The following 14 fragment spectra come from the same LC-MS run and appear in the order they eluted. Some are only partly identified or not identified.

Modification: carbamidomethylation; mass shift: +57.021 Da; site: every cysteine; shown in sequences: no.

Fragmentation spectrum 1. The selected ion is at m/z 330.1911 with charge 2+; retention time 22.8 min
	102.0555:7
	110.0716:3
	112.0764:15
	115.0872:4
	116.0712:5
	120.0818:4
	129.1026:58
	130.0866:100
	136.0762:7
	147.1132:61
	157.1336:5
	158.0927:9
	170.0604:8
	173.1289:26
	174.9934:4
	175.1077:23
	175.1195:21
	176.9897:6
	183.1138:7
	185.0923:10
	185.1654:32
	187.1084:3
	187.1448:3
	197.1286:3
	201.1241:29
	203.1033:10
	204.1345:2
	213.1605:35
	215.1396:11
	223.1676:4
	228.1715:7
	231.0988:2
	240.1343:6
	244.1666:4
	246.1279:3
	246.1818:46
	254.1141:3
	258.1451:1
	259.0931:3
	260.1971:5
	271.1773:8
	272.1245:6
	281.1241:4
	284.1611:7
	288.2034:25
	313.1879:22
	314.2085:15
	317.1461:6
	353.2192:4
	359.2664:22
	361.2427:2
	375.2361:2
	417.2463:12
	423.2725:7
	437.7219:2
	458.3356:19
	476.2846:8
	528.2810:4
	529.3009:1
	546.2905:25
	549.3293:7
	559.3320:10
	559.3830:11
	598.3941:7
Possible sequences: unassigned

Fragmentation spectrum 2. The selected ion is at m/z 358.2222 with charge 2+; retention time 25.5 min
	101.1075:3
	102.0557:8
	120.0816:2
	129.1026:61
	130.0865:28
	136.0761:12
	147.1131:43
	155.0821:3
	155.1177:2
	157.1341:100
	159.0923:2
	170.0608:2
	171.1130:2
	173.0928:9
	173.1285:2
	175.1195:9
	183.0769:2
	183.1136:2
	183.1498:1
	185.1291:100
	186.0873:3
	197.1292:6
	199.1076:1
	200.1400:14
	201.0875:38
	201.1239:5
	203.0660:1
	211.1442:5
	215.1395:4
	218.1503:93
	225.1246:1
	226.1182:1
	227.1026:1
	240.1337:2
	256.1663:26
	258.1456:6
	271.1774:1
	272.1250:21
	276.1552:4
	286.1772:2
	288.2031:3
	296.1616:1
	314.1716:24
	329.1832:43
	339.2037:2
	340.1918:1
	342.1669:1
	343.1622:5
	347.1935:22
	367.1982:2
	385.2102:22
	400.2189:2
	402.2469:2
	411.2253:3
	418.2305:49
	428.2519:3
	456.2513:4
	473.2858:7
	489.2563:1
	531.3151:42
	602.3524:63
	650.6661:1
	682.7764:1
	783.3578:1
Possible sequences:
- IALAEAK	very high, 98%
PTMs: none; Matched intensity: 88%
Ions assigned: 147.11 (y1 +K) | 218.15 (y2 +A) | 347.19 (y3 +E) | 418.23 (y4 +A) | 531.32 (y5 +L) | 602.35 (y6 +A) | 185.13 (b2 +IA) | 129.10 (y1-H2O) | 130.09 (y1-NH3) | 200.14 (y2-H2O) | 201.12 (y2-NH3) | 329.18 (y3-H2O) | 400.22 (y4-H2O) | 157.13 (a2) | 173.09 (int(AE-CO)) | 183.08 (int(AE-H2O)) | 201.09 (int(AE)) | 256.17 (int(ALA)) | 272.13 (int(AEA)) | 296.16 (int(LAE-H2O)) | 314.17 (int(LAE)) | 385.21 (int(ALAE)) | 101.11 (K immonium) | 102.06 (E immonium)

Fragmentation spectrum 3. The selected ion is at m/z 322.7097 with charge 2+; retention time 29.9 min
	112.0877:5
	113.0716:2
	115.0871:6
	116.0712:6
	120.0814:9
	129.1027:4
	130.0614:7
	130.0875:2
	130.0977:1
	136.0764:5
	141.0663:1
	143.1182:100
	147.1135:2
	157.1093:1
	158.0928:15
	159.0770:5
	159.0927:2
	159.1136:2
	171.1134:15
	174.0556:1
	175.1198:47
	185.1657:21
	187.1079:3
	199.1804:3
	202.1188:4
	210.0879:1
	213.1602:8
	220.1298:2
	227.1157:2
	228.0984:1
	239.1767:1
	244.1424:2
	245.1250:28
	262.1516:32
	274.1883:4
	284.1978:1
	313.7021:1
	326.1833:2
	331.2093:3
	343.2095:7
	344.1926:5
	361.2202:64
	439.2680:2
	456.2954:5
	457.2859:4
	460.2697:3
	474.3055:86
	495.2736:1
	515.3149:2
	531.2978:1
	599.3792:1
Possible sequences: no peptide assigned

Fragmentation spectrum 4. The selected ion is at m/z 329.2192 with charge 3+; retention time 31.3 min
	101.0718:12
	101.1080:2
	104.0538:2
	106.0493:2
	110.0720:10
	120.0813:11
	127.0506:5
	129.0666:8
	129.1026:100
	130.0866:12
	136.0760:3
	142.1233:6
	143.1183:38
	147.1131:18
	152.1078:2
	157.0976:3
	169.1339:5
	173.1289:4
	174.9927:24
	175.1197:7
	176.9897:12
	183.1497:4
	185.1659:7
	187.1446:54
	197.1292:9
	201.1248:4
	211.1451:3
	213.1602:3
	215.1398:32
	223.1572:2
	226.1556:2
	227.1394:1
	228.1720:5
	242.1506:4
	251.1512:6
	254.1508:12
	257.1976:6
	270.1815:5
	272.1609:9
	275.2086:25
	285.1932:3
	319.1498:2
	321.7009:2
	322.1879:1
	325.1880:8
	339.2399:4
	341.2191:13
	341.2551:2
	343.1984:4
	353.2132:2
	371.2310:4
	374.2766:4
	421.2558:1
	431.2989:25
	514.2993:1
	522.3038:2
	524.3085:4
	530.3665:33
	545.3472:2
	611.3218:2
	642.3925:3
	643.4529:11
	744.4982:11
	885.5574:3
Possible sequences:
- AGLTIVGVKK	very high, 99%
PTMs: none; Matched intensity: 50%
Ions assigned: 147.11 (y1 +K) | 275.21 (y2 +K) | 374.28 (y3 +V) | 431.30 (y4 +G) | 530.37 (y5 +V) | 643.45 (y6 +I) | 744.50 (y7 +T) | 129.07 (b2 +AG) | 242.15 (b3 +L) | 343.20 (b4 +T) | 129.10 (y1-H2O) | 130.09 (y1-NH3) | 257.20 (y2-H2O) | 325.19 (b4-H2O) | 101.07 (a2) | 254.15 (int(GLT-H2O)) | 270.18 (int(IVG)) | 272.16 (int(GLT)) | 285.19 (int(GVK)) | 371.23 (int(TIVG)) | 101.11 (K immonium)

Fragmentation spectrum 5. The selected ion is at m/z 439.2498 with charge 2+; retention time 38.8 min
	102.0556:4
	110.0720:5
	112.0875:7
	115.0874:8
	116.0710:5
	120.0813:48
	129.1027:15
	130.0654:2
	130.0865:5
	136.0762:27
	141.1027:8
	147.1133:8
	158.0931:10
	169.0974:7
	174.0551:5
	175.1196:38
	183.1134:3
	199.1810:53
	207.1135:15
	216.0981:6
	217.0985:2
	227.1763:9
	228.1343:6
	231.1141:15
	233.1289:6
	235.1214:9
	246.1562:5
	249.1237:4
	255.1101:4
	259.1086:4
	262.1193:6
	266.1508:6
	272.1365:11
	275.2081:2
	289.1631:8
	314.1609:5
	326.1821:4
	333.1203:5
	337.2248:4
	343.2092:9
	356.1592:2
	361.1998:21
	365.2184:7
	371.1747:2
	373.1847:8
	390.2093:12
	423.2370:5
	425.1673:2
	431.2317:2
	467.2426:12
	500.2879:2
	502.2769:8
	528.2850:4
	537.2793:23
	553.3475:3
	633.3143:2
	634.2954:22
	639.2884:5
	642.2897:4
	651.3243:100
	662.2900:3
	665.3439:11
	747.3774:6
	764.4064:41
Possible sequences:
- ILNFTNR	very high, 99%
PTMs: none; Matched intensity: 61%
Ions assigned: 175.12 (y1 +R) | 289.16 (y2 +N) | 390.21 (y3 +T) | 537.28 (y4 +F) | 651.32 (y5 +N) | 764.41 (y6 +L) | 227.18 (b2 +IL) | 158.09 (y1-NH3) | 272.14 (y2-NH3) | 373.18 (y3-NH3) | 633.31 (y5-H2O) | 634.30 (y5-NH3) | 747.38 (y6-NH3) | 199.18 (a2) | 216.10 (int(TN)) | 228.13 (int(LN)) | 231.11 (int(FT-H2O)) | 249.12 (int(FT)) | 262.12 (int(NF)) | 112.09 (R-NH3 immonium) | 120.08 (F immonium)
Another precursor seems to contribute: HPPAVYVLPPAR (3+, m/z 439.59): 235.12 (b2) | 246.16 (y2) | 343.21 (y3) | 502.28 (b5) | 553.35 (y5) | 665.34 (b6)

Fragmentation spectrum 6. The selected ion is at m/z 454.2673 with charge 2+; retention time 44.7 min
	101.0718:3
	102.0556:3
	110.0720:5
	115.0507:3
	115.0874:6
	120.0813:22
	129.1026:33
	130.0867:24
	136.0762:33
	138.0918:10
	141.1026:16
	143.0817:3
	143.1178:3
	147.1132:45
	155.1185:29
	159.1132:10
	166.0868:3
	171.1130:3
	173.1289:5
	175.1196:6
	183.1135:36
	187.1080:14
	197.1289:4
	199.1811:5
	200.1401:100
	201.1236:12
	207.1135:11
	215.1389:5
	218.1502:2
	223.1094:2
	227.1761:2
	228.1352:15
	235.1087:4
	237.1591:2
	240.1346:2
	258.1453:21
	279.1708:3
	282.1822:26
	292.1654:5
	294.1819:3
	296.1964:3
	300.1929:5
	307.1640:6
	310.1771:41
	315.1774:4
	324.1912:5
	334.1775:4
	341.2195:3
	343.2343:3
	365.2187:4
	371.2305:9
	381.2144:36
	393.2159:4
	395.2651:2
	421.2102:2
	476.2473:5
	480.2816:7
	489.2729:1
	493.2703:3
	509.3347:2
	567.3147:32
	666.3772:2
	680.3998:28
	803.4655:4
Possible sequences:
- NIIEKYK	very low, 35%
Ions assigned: 147.11 (y1 +K) | 310.18 (y2 +Y) | 567.31 (y4 +EK) | 680.40 (y5 +I) | 228.14 (b2 +NI) | 341.22 (b3 +I) | 381.21 (b6++ +EKY) | 129.10 (y1-H2O) | 130.09 (y1-NH3) | 292.17 (y2-H2O) | 324.19 (b3-NH3) | 200.14 (a2) | 199.18 (int(II-CO)) | 227.18 (int(II)) | 240.13 (int(EK-H2O)) | 258.15 (int(EK)) | 371.23 (int(IEK)) | 421.21 (int(EKY)) | 102.06 (E immonium) | 136.08 (Y immonium)

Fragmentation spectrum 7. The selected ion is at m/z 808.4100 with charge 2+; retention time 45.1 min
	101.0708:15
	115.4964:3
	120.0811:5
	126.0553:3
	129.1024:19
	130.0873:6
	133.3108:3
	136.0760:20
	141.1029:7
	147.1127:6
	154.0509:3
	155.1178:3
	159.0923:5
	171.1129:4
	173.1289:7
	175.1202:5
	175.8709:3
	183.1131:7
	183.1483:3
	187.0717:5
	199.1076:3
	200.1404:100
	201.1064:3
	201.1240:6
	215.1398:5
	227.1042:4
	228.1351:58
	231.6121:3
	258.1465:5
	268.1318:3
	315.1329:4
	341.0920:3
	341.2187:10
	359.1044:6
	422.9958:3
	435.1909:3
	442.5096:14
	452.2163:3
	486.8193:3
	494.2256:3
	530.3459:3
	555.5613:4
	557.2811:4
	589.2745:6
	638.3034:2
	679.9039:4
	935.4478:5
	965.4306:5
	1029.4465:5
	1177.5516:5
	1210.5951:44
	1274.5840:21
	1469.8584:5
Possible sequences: no confident match

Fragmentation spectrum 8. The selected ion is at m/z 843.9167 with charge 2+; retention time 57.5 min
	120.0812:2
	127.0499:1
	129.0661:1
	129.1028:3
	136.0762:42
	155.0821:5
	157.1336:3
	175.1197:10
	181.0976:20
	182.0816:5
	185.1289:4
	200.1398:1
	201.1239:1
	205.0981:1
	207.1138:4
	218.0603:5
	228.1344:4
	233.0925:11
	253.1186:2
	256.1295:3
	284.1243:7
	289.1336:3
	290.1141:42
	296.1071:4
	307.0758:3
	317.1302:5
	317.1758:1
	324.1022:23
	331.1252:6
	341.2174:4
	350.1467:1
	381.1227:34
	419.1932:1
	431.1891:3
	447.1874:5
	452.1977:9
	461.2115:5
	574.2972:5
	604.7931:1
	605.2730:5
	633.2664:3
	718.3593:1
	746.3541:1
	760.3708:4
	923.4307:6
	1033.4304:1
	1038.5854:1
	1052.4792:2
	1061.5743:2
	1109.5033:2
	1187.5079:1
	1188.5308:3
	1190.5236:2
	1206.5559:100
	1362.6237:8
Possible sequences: no reliable match

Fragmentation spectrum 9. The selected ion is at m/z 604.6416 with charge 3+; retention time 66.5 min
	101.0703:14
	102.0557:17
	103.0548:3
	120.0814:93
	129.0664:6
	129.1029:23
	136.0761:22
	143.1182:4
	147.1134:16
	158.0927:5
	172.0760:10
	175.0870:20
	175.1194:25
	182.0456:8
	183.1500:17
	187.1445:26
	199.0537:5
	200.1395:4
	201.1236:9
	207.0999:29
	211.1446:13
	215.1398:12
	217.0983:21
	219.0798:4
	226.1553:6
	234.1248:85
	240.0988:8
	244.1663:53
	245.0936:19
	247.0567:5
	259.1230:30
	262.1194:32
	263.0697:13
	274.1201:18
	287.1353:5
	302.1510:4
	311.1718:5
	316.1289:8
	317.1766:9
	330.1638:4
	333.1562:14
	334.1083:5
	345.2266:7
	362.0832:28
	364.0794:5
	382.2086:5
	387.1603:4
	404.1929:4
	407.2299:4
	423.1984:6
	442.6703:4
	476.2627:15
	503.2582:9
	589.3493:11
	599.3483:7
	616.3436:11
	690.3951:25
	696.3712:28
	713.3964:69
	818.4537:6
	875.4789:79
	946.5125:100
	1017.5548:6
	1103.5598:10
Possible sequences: unidentified

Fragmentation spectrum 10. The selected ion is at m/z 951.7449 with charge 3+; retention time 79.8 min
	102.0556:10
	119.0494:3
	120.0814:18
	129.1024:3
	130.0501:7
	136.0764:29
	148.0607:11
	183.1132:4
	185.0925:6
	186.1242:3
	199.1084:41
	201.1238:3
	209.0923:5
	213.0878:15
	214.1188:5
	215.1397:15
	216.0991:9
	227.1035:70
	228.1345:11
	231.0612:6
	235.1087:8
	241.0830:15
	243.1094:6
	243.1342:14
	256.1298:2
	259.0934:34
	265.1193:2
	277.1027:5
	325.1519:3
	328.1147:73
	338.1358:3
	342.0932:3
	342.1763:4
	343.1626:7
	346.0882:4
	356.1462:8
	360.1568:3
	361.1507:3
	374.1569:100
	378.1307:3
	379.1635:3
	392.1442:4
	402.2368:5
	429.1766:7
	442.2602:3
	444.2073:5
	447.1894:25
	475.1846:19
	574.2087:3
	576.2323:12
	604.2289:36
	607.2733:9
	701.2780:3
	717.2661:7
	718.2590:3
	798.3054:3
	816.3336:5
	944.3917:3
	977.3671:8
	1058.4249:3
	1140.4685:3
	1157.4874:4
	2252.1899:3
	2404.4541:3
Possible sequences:
- LEEDDDVQNVYTNLDIPDDFEPEE	high, 90%
PTMs: none; Matched intensity: 60%
Ions assigned: 148.06 (y1 +E) | 277.10 (y2 +E) | 374.16 (y3 +P) | 977.37 (y8) | 243.13 (b2 +LE) | 717.27 (b6) | 816.33 (b7 +V) | 944.39 (b8 +Q) | 1058.42 (b9 +N) | 1157.49 (b10 +V) | 130.05 (y1-H2O) | 259.09 (y2-H2O) | 356.15 (y3-H2O) | 798.31 (b7-H2O) | 1140.47 (b10-NH3) | 215.14 (a2) | 328.11 (int(PDD)) | 342.18 (int(VQN)) | 343.16 (int(DVQ)) | 346.09 (int(DDD)) | 361.15 (int(YTN-H2O)) | 378.13 (int(DDF)) | 379.16 (int(YTN)) | 392.14 (int(DFE)) | 444.21 (int(TNLD)) | 475.18 (int(PDDF)) | 604.23 (int(PDDFE)) | 701.28 (int(PDDFEP)) | 102.06 (E immonium) | 120.08 (F immonium) | 136.08 (Y immonium)

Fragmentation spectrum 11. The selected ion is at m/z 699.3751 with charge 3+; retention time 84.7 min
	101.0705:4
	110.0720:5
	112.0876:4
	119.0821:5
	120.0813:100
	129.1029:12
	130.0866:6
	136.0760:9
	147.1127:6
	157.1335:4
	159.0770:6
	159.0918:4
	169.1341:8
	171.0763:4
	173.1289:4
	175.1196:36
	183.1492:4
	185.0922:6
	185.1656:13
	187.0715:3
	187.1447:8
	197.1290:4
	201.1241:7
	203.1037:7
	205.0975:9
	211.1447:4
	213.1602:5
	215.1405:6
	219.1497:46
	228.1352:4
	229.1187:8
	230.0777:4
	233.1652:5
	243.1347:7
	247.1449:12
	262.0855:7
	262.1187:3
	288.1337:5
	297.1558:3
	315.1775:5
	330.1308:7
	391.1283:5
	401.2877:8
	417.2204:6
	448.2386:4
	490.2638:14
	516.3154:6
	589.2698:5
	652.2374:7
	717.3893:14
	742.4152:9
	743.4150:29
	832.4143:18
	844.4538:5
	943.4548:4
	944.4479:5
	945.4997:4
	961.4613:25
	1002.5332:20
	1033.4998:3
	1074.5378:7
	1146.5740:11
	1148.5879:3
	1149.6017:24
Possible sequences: no peptide assigned

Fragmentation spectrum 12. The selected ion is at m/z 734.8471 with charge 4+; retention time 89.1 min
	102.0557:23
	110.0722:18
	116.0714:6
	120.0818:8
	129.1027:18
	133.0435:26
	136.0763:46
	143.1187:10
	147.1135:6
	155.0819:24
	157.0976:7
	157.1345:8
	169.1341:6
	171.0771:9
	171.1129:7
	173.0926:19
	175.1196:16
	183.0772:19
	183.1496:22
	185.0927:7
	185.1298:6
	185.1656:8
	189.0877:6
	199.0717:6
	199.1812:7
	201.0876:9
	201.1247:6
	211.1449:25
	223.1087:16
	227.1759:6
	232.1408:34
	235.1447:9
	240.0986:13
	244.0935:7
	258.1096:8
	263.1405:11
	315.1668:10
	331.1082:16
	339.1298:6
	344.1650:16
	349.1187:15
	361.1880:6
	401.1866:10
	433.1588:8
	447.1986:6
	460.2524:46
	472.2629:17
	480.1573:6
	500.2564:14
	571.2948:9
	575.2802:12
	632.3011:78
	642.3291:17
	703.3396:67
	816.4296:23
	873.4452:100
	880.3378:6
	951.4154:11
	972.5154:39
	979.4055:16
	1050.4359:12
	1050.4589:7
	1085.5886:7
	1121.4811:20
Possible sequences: no reliable match

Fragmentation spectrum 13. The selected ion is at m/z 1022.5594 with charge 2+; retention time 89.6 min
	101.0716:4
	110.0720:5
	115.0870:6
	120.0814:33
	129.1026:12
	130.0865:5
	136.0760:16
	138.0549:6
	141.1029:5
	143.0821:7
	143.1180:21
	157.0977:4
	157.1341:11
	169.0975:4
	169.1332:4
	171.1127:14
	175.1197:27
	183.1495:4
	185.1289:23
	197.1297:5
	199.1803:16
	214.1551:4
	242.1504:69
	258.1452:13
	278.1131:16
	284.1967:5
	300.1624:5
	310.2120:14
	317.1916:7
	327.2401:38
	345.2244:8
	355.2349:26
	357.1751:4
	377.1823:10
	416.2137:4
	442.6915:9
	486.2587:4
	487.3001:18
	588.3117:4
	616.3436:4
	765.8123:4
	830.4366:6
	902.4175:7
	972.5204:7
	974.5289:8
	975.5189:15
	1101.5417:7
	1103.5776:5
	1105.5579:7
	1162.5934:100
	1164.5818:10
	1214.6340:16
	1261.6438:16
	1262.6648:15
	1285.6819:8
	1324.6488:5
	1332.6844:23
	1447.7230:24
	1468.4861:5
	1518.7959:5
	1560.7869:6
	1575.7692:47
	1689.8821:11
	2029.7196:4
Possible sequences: none found

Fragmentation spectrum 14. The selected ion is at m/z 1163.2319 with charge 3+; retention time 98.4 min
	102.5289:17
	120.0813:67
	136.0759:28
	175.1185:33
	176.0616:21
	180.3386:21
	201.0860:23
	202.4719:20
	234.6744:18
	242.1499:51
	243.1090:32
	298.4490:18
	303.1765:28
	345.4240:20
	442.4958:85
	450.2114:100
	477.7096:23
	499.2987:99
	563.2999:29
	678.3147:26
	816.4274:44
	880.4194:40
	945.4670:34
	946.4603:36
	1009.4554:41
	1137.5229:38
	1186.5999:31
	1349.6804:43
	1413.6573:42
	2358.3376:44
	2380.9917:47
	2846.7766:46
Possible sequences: no confident match

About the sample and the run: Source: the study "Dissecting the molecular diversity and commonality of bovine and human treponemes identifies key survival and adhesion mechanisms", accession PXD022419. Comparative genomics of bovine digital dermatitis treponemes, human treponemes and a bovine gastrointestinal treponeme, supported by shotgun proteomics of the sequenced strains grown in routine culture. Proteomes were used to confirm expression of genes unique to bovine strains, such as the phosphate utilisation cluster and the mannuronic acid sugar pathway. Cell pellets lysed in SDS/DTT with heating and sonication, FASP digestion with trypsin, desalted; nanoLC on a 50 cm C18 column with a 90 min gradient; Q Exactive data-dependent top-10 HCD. Recorded for this sample: organism: Treponema sp. T19; material: cell pellet. Proteolysis: trypsin. The instrument used was Q Exactive.